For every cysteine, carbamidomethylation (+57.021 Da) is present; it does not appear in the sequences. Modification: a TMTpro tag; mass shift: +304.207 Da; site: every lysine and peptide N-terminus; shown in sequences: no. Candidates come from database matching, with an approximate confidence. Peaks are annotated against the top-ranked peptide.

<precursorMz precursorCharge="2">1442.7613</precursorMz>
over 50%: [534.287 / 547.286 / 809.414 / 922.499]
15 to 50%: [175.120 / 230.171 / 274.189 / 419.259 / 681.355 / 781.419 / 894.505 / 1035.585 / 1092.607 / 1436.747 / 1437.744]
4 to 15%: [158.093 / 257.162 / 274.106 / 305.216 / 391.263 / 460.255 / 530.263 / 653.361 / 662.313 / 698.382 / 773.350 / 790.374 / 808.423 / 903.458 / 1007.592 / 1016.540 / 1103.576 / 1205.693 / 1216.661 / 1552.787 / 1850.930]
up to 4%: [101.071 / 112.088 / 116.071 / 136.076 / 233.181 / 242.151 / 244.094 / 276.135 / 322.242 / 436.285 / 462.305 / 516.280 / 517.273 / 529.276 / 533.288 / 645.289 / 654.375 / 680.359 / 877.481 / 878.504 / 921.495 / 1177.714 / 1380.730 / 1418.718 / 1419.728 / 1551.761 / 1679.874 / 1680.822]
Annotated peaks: 101.071 = immonium Q, 112.088 = immonium R-NH3, 136.076 = immonium Y, 158.093 = y1-NH3, 175.120 = y1, 242.151 = int(QL), 244.094 = int(QD), 257.162 = y2-NH3, 274.106 = int(SGE), 274.189 = y2, 276.135 = int(FQ), 305.216 = tag ion, 391.263 = a1, 419.259 = b1, 460.255 = y4, 516.280 = b2-H2O, 529.276 = y5-H2O, 530.263 = y5-NH3, 534.287 = b2, 547.286 = y5, 645.289 = y6-NH3, 653.361 = a3, 662.313 = y6, 681.355 = b3, 773.350 = y7-NH3, 781.419 = a4, 790.374 = y7, 809.414 = b4, 894.505 = a5, 903.458 = y8, 922.499 = b5, 1007.592 = a6, 1016.540 = y9, 1035.585 = b6, 1092.607 = b7, 1103.576 = y10, 1205.693 = b8, 1216.661 = y11, 1419.728 = y13-NH3, 1436.747 = y13, 1437.744 = y13 isotope, 1551.761 = y14
Match: NDFQLIGIQDGYLSLLQDSGEVR
Conf.: secure, 99%
PTMs: only the fixed ones
Molecular formula: C121[13C]7H203N31[15N]2O42
Error: +4.9 ppm
Share of listed intensity explained: 90%
Cleavages seen: 20 of 22
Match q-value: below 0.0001
Protein: Eukaryotic translation initiation factor 5A-1 (Eif5a, P63242)
Protein positions: 87-109
Organism: Mus musculus

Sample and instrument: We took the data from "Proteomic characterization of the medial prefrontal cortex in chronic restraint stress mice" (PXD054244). The sample under study is from Mus musculus. Experimental condition: material: medial prefrontal cortex. Enzyme: trypsin. Source instrument: Orbitrap Fusion Lumos.